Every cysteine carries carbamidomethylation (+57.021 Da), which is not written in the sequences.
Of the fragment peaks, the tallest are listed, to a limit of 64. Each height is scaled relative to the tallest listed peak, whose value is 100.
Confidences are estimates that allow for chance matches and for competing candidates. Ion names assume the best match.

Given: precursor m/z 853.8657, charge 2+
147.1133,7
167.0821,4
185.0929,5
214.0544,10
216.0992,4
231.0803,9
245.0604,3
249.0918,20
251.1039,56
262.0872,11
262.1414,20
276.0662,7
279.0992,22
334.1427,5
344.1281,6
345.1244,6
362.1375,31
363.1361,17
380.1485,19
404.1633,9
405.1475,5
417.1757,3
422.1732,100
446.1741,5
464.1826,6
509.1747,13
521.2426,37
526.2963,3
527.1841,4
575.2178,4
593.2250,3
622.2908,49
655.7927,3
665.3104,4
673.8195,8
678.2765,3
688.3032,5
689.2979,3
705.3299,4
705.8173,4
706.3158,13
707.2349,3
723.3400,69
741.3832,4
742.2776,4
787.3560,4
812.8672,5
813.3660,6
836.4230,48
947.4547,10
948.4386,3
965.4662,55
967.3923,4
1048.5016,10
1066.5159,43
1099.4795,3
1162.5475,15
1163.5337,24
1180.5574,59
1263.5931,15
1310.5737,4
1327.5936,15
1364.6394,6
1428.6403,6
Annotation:
  147.1133 y1 +K
  262.1414 y2 +D
  422.1732 y3 +C
  521.2426 y4 +V
  622.2908 y5 +T
  723.3400 y6 +T
  836.4230 y7 +L
  965.4662 y8 +E
  1066.5159 y9 +T
  1180.5574 y10 +N
  1327.5936 y11 +M(+15.99)
  1428.6403 y12 +T
  279.0992 b2 +DY
  380.1485 b3 +T
  527.1841 b4 +M(+15.99)
  742.2776 b6 +NT
  404.1633 y3-H2O
  405.1475 y3-NH3
  705.3299 y6-H2O
  706.3158 y6-NH3
  947.4547 y8-H2O
  948.4386 y8-NH3
  1048.5016 y9-H2O
  1162.5475 y10-H2O
  1163.5337 y10-NH3
  1263.5931 y11-CH4SO
  1310.5737 y11-NH3
  655.7927 y11-NH3(2+)
  1364.6394 y12-CH4SO
  705.8173 y12-H2O(2+)
  787.3560 y13-H2O(2+)
  362.1375 b3-H2O
  509.1747 b4-H2O
  678.2765 b6-CH4SO
  251.1039 a2
  216.0992 internal-NT
  231.0803 internal-TM(+15.99)-H2O
  249.0918 internal-TM(+15.99)
  262.0872 internal-M(+15.99)N
  276.0662 internal-CD
  345.1244 internal-TM(+15.99)N-H2O
  363.1361 internal-TM(+15.99)N
  464.1826 internal-TM(+15.99)NT
Top candidate: DYTM(+15.99)NTELTTVCDK
Confidence: very high
PTMs: oxidation on M4
Chemical formula: C69H111N17O29S2
Precursor mass error: -0.4 ppm
Matched intensity: 90%
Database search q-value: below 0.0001
Protein: Vitellogenin-2 (vit-2, P05690)
Protein's organism: Caenorhabditis elegans
Observed mass: 1705.717 Da
Residues whose order the peaks leave open: D1-Y2

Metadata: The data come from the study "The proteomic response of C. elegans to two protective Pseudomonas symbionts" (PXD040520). The origin of the sample is Caenorhabditis elegans. Conditions of this sample: material: whole body; genotype: wild type; treatment: Pseudomonas lurida MYb11; time: 12 h post L4 (young adult); medium: peptone-free medium plates. Proteolysis was carried out with trypsin. Instrument: Orbitrap Fusion Lumos, HCD.